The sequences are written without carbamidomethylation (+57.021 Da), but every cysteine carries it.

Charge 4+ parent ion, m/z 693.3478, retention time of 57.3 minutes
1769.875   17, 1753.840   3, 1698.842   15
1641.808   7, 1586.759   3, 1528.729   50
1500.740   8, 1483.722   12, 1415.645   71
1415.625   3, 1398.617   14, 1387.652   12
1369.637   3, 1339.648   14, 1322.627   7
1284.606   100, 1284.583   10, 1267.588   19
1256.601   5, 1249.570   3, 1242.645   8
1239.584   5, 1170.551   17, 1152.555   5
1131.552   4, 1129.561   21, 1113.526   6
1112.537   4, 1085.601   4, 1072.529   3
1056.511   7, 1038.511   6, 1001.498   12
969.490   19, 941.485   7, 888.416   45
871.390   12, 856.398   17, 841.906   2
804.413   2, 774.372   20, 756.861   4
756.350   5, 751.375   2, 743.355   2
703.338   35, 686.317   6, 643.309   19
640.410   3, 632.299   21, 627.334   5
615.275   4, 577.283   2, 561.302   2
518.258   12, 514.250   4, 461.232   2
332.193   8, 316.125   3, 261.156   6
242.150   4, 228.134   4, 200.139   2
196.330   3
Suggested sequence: YRGHLDNISNNMLIGAINAANGEANK (confidence 0.99)
Modifications: none; Share of listed intensity explained: 83%; Cleavages seen: 20 of 25; Source protein: Aconitate hydratase, mitochondrial (SMACR_03518, A0A8S9A201); Residues: 573-598; Protein's organism: Sordaria macrospora
Labelled peaks: [(200.139, "NI-CO internal"), (228.134, "NI internal"), (242.150, "IGA internal"), (261.156, "y2"), (316.125, "SNN internal"), (332.193, "y3"), (461.232, "y4"), (514.250, "b4"), (518.258, "y5"), (615.275, "y6-NH3"), (627.334, "b5"), (632.299, "y6"), (686.317, "y7-NH3"), (703.338, "y7"), (756.350, "y8-H2O"), (774.372, "y8"), (856.398, "b7"), (871.390, "y9-NH3"), (888.416, "y9"), (969.490, "b8"), (1001.498, "y10"), (1038.511, "b9-H2O"), (1056.511, "b9"), (1072.529, "y11"), (1112.537, "y12-NH3"), (1129.561, "y12"), (1152.555, "b10-H2O"), (1170.551, "b10"), (1242.645, "y13"), (1267.588, "b11-NH3"), (1284.606, "b11"), (1387.652, "a12"), (1398.617, "b12-NH3"), (1415.645, "b12"), (1500.740, "a13"), (1528.729, "b13"), (1641.808, "b14"), (1698.842, "b15"), (1769.875, "b16")]

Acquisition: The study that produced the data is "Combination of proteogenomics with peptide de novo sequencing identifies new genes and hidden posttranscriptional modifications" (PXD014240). The sample material stems from Sordaria macrospora. Sample details: strain: R19027 (wild type); genotype: wild type; genome: PRJNA391581; material: mycelium; time: 7 days; medium: BMM liquid medium; method: trypsin digestion, pH 8. Protein cleavage by trypsin.